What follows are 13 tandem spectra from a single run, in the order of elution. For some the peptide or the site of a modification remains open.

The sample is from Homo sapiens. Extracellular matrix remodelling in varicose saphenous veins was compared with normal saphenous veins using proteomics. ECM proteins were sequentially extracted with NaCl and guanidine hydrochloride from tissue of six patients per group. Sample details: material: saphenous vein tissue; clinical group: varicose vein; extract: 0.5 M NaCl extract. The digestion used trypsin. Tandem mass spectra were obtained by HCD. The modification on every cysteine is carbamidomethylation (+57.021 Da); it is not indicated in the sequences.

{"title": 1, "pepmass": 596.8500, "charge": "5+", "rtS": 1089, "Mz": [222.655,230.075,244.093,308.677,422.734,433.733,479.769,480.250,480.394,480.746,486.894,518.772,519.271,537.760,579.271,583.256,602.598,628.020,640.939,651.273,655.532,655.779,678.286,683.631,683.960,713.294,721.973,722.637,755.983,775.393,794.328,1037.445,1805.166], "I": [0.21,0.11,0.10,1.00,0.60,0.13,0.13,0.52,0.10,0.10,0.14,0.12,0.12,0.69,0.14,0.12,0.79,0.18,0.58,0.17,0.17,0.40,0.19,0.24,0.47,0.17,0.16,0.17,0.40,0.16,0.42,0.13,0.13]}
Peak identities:
y3 2+: 222.655
y5 2+: 308.677
y7 2+: 422.734
y8 2+: 480.250
y9 2+: 537.760
y16 3+: 602.598
y17 3+: 640.939
y18 3+: 683.631
y19 3+: 721.973
b2: 230.075
b5-H2O: 583.256
internal DQ: 244.093
y18 3+ isotope: 683.960
Top hit: NDDQKDTDQDGRGDACDDDIDGDRIR
Probability: 0.90
Runners-up: none
Bond coverage: 10 of 25
Protein: Cartilage oligomeric matrix protein (COMP, P49747)
Stretches of unproven order: N1-D2, D3-T7, G11-D17, I20-D21, G22-D23, R24-R26

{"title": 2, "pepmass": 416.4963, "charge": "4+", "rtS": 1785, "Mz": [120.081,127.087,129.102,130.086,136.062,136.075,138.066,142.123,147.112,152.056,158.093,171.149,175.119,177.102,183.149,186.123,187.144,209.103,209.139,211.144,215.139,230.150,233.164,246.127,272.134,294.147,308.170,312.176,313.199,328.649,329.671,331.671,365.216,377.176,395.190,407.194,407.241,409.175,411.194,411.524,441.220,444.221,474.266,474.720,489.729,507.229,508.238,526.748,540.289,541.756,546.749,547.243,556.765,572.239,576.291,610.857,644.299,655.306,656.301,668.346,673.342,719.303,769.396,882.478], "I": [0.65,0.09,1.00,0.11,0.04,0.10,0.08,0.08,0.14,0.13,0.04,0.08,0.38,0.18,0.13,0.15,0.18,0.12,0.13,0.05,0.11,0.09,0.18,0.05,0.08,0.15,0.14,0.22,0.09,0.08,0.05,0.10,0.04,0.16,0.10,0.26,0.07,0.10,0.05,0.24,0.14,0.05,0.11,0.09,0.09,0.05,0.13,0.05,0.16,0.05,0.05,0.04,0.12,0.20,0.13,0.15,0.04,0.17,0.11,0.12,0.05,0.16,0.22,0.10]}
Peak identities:
y1: 175.119
y2: 312.176
y3: 441.220
y4: 540.289
y5: 668.346
y6: 769.396
y7: 882.478
y10 2+: 610.857
y1-NH3: 158.093
a1: 129.102
a2: 230.150
Top hit: (+43.01)-ITGKPIKLTQVEHR
Probability: 0.99
Runners-up: none
Bond coverage: 8 of 13
Protein: Pigment epithelium-derived factor (SERPINF1, P36955)
Stretches of unproven order: I1-K4, P5-K7

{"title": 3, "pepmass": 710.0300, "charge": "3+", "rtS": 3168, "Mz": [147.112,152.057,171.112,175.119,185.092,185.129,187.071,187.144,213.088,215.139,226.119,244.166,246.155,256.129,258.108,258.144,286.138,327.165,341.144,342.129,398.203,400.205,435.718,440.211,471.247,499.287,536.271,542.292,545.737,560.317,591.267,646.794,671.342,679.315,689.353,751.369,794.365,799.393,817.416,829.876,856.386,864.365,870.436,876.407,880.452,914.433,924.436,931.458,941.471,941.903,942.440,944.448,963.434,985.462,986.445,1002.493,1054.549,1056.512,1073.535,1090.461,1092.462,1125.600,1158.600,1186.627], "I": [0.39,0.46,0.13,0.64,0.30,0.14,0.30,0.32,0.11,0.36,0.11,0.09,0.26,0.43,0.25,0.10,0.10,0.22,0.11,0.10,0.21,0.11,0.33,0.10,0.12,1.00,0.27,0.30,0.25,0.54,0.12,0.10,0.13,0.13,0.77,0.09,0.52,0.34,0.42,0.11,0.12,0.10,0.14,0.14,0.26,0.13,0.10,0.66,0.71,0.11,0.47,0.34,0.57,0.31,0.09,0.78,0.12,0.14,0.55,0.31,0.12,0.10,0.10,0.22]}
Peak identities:
y1: 175.119
y2: 246.155
y5: 560.317
y6: 689.353
y7: 817.416
y8: 931.458
y9: 1002.493
y10: 1073.535
y11: 1186.627
b5: 471.247
b6: 542.292
b7: 671.342
b8: 799.393
b8 2+: 400.205
b9: 870.436
b9 2+: 435.718
b10: 941.471
b11: 1054.549
b12: 1125.600
y8-NH3: 914.433
y9-NH3: 985.462
y10-NH3: 1056.512
b7-H2O 2+: 327.165
b10-NH3: 924.436
b18-NH3 2+: 876.407
internal AL: 185.129
internal EQ: 258.108
Top hit: AKAEAAEQAALAANQESNIAR picked at isotope +1
Probability: 0.90
Runners-up: none
Bond coverage: 14 of 20
Protein: Junctophilin-2 (JPH2, Q9BR39)
Stretches of unproven order: A1-A5, S17-I19

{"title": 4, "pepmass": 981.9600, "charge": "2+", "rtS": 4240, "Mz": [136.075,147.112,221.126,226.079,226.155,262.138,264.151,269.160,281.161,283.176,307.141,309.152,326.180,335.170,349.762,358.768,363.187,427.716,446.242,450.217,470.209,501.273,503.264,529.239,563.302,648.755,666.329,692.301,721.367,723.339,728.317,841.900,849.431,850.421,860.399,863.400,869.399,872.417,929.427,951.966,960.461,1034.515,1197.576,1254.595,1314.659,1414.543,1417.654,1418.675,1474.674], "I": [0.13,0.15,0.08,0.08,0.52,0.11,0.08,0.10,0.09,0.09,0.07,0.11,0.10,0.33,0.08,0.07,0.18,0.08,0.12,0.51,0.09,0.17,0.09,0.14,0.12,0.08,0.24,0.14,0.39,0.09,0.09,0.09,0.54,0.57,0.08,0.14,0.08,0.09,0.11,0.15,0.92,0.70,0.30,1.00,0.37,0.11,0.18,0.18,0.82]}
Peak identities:
y1: 147.112
y2: 262.138
y3: 363.187
y4: 450.217
y5: 563.302
y7: 721.367
y9: 849.431
y11: 1034.515
y12: 1197.576
y13: 1254.595
y14: 1417.654
y15: 1474.674
y17 2+: 850.421
b8: 929.427
y10-NH3: 960.461
y17-NH3 2+: 841.900
b5-NH3: 529.239
b6-NH3: 692.301
internal PK: 226.155
internal GPK: 283.176
internal PKGY: 446.242
internal PKGYG: 503.264
Imm-Y: 136.075
Top hit: (+43.01)-YGPKGYGYGQGAGTLSTDK
Probability: 0.99
Runners-up: none
Bond coverage: 13 of 18
Protein: Cysteine and glycine-rich protein 1 (CSRP1, P21291)
Stretches of unproven order: Y1-G2, P3-K4, G9-Q10, G11-A12, G13-T14

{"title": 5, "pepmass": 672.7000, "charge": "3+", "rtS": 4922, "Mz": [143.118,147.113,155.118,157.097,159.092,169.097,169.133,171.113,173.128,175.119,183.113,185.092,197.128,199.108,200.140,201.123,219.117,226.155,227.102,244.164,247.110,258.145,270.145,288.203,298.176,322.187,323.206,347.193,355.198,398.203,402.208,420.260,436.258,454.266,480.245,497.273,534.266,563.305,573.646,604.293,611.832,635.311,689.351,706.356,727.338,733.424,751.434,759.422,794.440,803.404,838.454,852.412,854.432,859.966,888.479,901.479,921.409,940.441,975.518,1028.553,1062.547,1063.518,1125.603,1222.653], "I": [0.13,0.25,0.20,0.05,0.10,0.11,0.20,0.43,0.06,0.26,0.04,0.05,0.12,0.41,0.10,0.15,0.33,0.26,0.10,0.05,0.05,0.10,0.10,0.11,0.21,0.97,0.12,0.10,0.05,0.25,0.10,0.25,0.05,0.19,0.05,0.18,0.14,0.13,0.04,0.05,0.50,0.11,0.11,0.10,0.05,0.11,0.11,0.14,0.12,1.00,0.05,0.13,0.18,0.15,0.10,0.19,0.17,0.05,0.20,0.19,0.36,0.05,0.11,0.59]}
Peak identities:
y1: 175.119
y2: 322.187
y4: 534.266
y5: 635.311
y6: 706.356
y7: 803.404
y7 2+: 402.208
y9: 1028.553
y10: 1125.603
y10 2+: 563.305
y11: 1222.653
y11 2+: 611.832
y15 2+: 838.454
b7: 794.440
internal PAT: 270.145
internal PPK: 323.206
internal PEK: 355.198
internal PPPK: 420.260
internal VPEK: 454.266
Top hit: (+43.01)-TPVPEKVPPPKPATPDFR
Probability: 0.65
Runners-up: TPVPEK(+43.01)VPPPKPATPDFR 0.35
These differ only in where the modification sits.
Protein: Myosin light chain kinase, smooth muscle (MYLK, Q15746)

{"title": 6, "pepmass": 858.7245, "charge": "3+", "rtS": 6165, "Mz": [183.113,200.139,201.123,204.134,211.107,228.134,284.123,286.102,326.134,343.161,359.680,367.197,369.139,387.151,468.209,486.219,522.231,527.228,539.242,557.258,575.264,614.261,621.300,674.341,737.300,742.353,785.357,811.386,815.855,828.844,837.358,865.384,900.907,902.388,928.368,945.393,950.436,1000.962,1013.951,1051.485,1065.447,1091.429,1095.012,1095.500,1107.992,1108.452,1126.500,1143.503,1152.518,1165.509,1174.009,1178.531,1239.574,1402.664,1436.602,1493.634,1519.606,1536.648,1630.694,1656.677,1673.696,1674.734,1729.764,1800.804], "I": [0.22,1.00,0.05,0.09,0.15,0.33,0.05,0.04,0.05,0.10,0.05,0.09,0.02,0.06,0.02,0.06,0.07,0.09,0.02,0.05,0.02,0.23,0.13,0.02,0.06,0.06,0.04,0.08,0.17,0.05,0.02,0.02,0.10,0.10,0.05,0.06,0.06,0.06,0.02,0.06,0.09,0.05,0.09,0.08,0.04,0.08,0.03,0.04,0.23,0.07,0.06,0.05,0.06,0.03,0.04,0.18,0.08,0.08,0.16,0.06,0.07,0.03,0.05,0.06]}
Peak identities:
y2: 204.134
y3: 367.197
y4: 527.228
y5: 614.261
y6: 742.353
y7: 902.388
y8: 1065.447
y9: 1178.531
y11: 1436.602
y12: 1493.634
y13: 1630.694
y13 2+: 815.855
y14: 1729.764
y14 2+: 865.384
y15: 1800.804
y15 2+: 900.907
y16 2+: 950.436
y17 2+: 1000.962
y18 2+: 1051.485
y19 2+: 1095.012
y20 2+: 1152.518
y20-H2O 2+: 1143.503
b3-NH3: 369.139
Top hit: (+43.01)-NLDSTTVAVHGEEIYCKSCYGK
Probability: 0.99
Runners-up: none
Bond coverage: 18 of 21
Protein: Cysteine and glycine-rich protein 1 (CSRP1, P21291)
Stretches of unproven order: N1-L2, G21-K22

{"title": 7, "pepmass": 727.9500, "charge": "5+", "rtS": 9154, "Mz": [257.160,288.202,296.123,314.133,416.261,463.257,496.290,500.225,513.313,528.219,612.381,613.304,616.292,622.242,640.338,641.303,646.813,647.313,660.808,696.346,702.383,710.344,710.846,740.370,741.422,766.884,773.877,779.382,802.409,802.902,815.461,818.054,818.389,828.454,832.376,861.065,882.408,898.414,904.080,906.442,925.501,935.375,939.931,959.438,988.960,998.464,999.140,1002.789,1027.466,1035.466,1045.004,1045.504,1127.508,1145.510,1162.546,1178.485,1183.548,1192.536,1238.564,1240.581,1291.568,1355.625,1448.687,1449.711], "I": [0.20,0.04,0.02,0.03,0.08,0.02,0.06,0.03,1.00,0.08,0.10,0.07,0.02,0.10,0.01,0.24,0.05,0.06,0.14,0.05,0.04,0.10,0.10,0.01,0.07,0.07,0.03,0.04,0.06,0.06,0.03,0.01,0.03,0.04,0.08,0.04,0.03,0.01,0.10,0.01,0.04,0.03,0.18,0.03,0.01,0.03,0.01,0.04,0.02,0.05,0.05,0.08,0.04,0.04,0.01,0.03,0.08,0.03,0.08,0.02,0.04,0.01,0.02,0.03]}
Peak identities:
y2: 288.202
y3: 416.261
y4: 513.313
y4 2+: 257.160
y5: 612.381
y6: 741.422
y7: 828.454
y8: 925.501
y8 2+: 463.257
y13 2+: 773.877
b5: 528.219
b6: 641.303
b11: 1183.548
b12 2+: 660.808
b13 2+: 710.344
b14 2+: 766.884
b15 2+: 802.409
b17 2+: 939.931
b19 2+: 1045.004
b22 3+: 818.054
b23 3+: 861.065
b24 2+: 1355.625
b24 3+: 904.080
y4-NH3: 496.290
a5: 500.225
a6: 613.304
internal EPS-H2O: 296.123
internal EPS: 314.133
internal PHEEE: 622.242
b13 2+ isotope: 710.846
b22 3+ isotope: 818.389
b19 2+ isotope: 1045.504
Top hit: FGGEHIPNSPFHVLACDPLPHEEEPSEVPQLR picked at isotope +1
Probability: 0.90
Runners-up: none
Bond coverage: 18 of 31
Protein: Filamin-C (FLNC, Q14315)
Stretches of unproven order: F1-H5, P7-F11, C16-D17, P18-L19, P20-E22, L31-R32

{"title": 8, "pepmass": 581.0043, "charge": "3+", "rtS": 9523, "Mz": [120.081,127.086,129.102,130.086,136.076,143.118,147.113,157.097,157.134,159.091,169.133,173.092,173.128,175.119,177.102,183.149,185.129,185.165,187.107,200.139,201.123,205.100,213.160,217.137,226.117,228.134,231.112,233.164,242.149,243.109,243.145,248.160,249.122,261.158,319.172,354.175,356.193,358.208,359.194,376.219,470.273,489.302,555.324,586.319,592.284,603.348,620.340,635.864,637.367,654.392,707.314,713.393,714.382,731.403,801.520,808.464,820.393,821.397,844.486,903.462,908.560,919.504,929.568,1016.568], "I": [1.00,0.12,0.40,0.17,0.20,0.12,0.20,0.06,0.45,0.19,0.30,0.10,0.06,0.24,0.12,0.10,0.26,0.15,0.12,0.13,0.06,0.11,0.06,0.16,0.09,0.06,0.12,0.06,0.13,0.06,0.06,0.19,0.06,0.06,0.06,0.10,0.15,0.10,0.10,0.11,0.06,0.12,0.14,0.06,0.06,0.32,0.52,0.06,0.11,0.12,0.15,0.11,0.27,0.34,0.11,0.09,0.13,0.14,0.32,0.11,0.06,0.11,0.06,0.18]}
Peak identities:
y1: 147.113
y2: 248.160
y3: 376.219
y4: 489.302
y5: 603.348
y6: 731.403
y7: 844.486
y9: 1016.568
b2: 228.134
b5: 555.324
b6: 654.392
y1-H2O: 129.102
y1-NH3: 130.086
y3-H2O: 358.208
y3-NH3: 359.194
y5-NH3: 586.319
y6-H2O: 713.393
y6-NH3: 714.382
b6-NH3: 637.367
b8-H2O: 808.464
a2: 200.139
internal LQN: 356.193
Top hit: (+43.01)-ALAKQVATALQNLQTK
Probability: 0.99
Runners-up: none
Bond coverage: 11 of 15
Protein: Vinculin (VCL, P18206)
Stretches of unproven order: A1-L2, A3-Q5, T8-A9

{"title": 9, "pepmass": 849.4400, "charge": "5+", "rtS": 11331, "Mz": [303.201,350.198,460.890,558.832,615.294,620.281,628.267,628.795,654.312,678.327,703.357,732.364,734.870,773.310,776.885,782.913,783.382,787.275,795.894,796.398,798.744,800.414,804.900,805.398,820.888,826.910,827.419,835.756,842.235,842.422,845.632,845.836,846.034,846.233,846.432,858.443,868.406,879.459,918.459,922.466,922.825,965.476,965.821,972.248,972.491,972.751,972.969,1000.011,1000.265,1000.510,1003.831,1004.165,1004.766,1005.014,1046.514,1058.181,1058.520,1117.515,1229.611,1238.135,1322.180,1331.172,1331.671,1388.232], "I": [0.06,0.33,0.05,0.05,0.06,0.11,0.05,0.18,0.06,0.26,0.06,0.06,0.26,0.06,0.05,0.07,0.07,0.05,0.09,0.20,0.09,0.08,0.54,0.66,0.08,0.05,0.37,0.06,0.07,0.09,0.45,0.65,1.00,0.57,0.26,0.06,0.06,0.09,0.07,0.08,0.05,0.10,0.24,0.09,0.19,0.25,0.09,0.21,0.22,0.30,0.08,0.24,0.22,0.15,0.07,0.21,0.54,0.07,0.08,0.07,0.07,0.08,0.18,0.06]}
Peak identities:
y6 2+: 350.198
y11 2+: 628.795
y12 2+: 678.327
y13 2+: 734.870
y20 3+: 798.744
y22 3+: 879.459
y23 3+: 922.466
y24 3+: 965.476
y25 3+: 1003.831
y26 3+: 1058.181
b20 2+: 1238.135
b21 2+: 1331.172
y7-H2O: 796.398
y11-NH3 2+: 620.281
b11-NH3: 1331.671
b17-H2O 2+: 1058.520
b20-NH3 2+: 1229.611
b21-H2O 2+: 1322.180
p-H2O 5+: 845.632
p-NH3 5+: 845.836
p-NH3 5+ isotope: 846.034
p-NH3 5+ 2nd isotope: 846.233
p-NH3 5+ 3rd isotope: 846.432
y25 3+ isotope: 1004.165
Top hit: EVQSKIEKKYDEELEERLVEWIIVQCGPDVGRPDR picked at isotope +1
Probability: 0.90
Runners-up: none
Bond coverage: 12 of 34
Protein: Transgelin (TAGLN, Q01995)
Stretches of unproven order: E1-K9, L14-E15, E16-E20, Q25-D29, V30-R35

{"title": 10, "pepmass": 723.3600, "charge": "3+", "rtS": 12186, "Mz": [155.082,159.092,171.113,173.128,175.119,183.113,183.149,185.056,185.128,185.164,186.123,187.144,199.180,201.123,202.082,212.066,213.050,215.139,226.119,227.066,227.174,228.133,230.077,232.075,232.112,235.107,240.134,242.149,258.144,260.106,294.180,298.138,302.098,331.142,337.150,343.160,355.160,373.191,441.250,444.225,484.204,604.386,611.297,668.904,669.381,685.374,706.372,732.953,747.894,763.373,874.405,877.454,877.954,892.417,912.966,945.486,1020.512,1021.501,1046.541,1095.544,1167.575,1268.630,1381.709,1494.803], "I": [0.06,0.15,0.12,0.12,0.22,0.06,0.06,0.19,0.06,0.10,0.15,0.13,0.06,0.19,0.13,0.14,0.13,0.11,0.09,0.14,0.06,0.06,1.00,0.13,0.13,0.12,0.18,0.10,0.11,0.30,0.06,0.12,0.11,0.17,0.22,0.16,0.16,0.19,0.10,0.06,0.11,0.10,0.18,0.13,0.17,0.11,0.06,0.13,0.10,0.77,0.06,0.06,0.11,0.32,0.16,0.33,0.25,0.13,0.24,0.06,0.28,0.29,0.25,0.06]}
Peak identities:
y1: 175.119
y7: 763.373
y8: 892.417
y9: 1020.512
y10: 1167.575
y11: 1268.630
y12: 1381.709
y13: 1494.803
y13 2+: 747.894
y15 2+: 877.454
y16 2+: 912.966
b2: 230.077
b3: 343.160
y4-H2O: 444.225
y8-H2O: 874.405
b2-H2O: 212.066
b2-NH3: 213.050
a2: 202.082
internal IA: 185.128
internal LT-CO: 187.144
internal IL-CO: 199.180
internal LT: 215.139
internal IL: 227.174
internal NI: 228.133
internal AC: 232.075
internal CV-CO: 232.112
internal KE-H2O: 240.134
internal KE: 258.144
internal CV: 260.106
internal ACV: 331.142
internal CVI: 373.191
y15 2+ isotope: 877.954
Top hit: DNIACVILTFKEPFGTEGR picked at isotope +1
Probability: 0.90
Runners-up: none
Bond coverage: 11 of 18
Protein: Glucose-6-phosphate 1-dehydrogenase (G6PD, P11413)
Stretches of unproven order: D1-N2, C5-V6, P13-G18

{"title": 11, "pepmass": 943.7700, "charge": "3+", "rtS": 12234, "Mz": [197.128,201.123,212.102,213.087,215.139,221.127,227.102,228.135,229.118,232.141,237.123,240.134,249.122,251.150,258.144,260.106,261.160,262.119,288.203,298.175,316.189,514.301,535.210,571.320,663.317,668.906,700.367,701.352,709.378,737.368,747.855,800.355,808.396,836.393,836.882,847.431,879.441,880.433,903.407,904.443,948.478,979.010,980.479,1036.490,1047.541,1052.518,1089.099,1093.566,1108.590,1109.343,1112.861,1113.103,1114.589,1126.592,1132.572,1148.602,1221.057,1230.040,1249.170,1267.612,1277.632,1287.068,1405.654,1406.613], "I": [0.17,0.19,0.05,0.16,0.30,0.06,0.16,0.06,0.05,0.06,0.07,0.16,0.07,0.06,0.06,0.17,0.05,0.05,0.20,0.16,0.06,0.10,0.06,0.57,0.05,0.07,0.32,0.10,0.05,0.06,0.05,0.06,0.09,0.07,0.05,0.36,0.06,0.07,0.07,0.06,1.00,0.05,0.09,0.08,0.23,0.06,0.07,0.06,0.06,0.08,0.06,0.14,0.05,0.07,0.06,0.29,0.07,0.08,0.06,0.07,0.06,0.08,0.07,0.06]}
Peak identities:
y2: 288.203
y4: 514.301
y5: 571.320
y6: 700.367
y7: 847.431
y8: 948.478
y9: 1047.541
y10: 1148.602
y11: 1277.632
b2: 215.139
b3: 316.189
b7: 903.407
b2-H2O: 197.128
b3-H2O: 298.175
internal TV: 201.123
internal TF-CO: 221.127
internal PE: 227.102
internal TF: 249.122
internal FN: 262.119
Top hit: TLTYFNYDQSGDFQ(+0.98)TVTFEGPEIR
Probability: 0.70
Runners-up: TLTYFN(+0.98)YDQSGDFQTVTFEGPEIR 0.10; TLTYFNYDQ(+0.98)SGDFQTVTFEGPEIR 0.10; TLTYFNYDQSGDFQTVTFEGPEIR picked at isotope +1 0.10
Protein: Collagen alpha-1(XIV) chain (COL14A1, Q05707)

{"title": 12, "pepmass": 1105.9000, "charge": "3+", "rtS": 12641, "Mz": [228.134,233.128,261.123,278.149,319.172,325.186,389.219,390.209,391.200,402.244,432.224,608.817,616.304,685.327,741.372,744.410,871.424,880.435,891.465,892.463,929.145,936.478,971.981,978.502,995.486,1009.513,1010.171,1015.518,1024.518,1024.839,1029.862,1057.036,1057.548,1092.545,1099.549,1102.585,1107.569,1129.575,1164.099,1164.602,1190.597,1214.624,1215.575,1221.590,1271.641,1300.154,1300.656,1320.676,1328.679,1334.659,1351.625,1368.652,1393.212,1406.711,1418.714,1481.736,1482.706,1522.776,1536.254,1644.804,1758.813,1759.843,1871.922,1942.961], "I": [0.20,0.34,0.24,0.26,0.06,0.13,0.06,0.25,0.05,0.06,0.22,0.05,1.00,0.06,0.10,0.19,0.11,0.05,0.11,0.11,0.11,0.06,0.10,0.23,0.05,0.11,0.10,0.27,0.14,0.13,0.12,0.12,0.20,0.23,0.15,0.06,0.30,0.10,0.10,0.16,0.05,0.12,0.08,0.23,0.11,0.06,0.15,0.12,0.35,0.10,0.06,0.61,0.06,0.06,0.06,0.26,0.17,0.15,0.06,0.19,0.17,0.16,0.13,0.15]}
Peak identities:
y3: 319.172
y4: 390.209
y6: 616.304
y7: 744.410
y8: 891.465
y9: 978.502
y10: 1092.545
y11: 1221.590
y12: 1368.652
y13: 1481.736
y13 2+: 741.372
y14: 1644.804
y15: 1758.813
y16: 1871.922
y16 2+: 936.478
y17: 1942.961
y17 2+: 971.981
y19 2+: 1057.036
y20 2+: 1107.569
y21 2+: 1164.099
y22 2+: 1214.624
y23 2+: 1271.641
y24 2+: 1300.154
y25 2+: 1328.679
y28 2+: 1522.776
y28 3+: 1015.518
y12-NH3: 1351.625
y15-NH3 2+: 871.424
p-H2O 3+: 1099.549
internal LN: 228.134
internal PY-CO: 233.128
internal PY: 261.123
internal PYK: 389.219
internal LNY: 391.200
y8 isotope: 892.463
y21 2+ isotope: 1164.602
y24 2+ isotope: 1300.656
Top hit: (+43.01)-NLPYKGGNTLTGLALNYIFENSFKPEAGSR picked at isotope +1
Probability: 0.90
Runners-up: none
Bond coverage: 22 of 29
Protein: Collagen alpha-1(XIV) chain (COL14A1, Q05707)
Stretches of unproven order: N1-L2, P3-K5, G12-L13, P25-E26, G28-R30

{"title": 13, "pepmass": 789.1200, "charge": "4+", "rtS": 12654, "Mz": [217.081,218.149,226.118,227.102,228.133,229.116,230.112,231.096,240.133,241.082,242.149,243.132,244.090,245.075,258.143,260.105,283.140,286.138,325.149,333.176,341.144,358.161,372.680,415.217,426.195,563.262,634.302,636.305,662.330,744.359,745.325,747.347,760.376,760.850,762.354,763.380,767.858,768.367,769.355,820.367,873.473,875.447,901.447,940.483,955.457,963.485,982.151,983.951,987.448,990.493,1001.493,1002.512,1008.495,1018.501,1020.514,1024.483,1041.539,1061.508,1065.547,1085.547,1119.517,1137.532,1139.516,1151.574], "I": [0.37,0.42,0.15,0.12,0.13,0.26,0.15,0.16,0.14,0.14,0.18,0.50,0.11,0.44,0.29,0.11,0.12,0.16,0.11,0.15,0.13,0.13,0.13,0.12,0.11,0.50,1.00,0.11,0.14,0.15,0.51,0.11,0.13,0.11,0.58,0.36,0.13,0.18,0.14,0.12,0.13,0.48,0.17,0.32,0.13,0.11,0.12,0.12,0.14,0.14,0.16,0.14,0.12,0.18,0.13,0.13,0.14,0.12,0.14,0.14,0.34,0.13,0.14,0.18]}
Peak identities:
y2: 218.149
y3: 333.176
y5: 563.262
y6: 634.302
y7: 762.354
y8: 875.447
y10: 1119.517
b4: 415.217
b19 2+: 1139.516
y7-H2O: 744.359
y7-NH3: 745.325
y7-H2O 2+: 372.680
y9-NH3: 987.448
internal LED: 358.161
Top hit: ALETQMEEMKTQLEELEDELQATEDAK picked at isotope +1
Probability: 0.90
Runners-up: none
Bond coverage: 8 of 26
Protein: Myosin-11 (MYH11, P35749)
Stretches of unproven order: A1-T4, Q5-E17, D18-E19, T23-E24, A26-K27